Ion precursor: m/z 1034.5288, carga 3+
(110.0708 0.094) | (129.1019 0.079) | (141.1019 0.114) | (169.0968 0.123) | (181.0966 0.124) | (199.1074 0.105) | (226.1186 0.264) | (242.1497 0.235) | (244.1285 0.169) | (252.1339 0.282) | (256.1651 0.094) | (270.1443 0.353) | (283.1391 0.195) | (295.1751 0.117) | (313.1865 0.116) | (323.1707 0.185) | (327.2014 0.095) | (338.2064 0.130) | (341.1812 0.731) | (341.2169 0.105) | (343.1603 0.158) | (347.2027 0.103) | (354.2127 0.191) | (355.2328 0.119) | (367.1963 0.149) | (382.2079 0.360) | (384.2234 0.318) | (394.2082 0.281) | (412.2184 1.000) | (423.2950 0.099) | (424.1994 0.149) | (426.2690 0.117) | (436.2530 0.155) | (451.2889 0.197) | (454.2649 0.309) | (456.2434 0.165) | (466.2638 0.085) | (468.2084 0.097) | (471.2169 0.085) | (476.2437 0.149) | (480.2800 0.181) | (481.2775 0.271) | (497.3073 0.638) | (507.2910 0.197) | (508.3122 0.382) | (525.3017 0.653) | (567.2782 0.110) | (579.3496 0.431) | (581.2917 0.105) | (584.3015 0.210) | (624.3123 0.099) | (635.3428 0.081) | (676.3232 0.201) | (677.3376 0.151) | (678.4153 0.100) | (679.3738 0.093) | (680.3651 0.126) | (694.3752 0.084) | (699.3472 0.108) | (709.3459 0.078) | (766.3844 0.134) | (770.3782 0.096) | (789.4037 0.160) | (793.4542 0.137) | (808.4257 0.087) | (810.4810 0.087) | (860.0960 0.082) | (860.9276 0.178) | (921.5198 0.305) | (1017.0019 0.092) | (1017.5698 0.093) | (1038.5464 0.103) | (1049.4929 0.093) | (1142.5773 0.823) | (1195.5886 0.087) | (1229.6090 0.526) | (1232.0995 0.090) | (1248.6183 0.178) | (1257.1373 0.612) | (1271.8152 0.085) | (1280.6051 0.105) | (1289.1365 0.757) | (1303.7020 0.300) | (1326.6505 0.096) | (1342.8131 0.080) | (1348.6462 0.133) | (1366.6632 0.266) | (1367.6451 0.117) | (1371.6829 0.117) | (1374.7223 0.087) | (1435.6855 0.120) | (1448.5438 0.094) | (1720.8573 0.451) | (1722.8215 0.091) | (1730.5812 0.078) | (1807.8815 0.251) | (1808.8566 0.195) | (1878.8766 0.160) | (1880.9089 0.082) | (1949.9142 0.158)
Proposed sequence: APTAALPQGVVM[+15.9949]AASPGSLHSPQQLAEEATR
Probability correct: 90%
Modifications: oxidation on M12
Bond coverage: 14 of 30
Measured neutral mass: 3100.565 Da
Fragment ions:
110.0708  H immonium
141.1019  a2
169.0968  b2
181.0966  internal PT-18
199.1074  internal PT
226.1186  internal PQ
242.1497  a3
244.1285  internal TAA
252.1339  b3-18
256.1651  internal AAL
270.1443  b3
283.1391  internal PQG
313.1865  a4
323.1707  b4-18
341.1812  b4
347.2027  y3
382.2079  internal PQGV
384.2234  a5
394.2082  b5-18
412.2184  b5
454.2649  internal PTAAL
476.2437  y4
481.2775  internal PQGVV
497.3073  a6
507.2910  b6-18
525.3017  b6
676.3232  y6
789.4037  y7
860.9276  y16(2+)
1142.5773  y10
1229.6090  y11
1232.0995  y24-17(2+)
1257.1373  y25-64(2+)
1289.1365  y25(2+)
1348.6462  y12-18
1366.6632  y12
1720.8573  y16
1807.8815  y17

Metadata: The sample material stems from Homo sapiens. The protease used was trypsin. Which fragmentation method? HCD.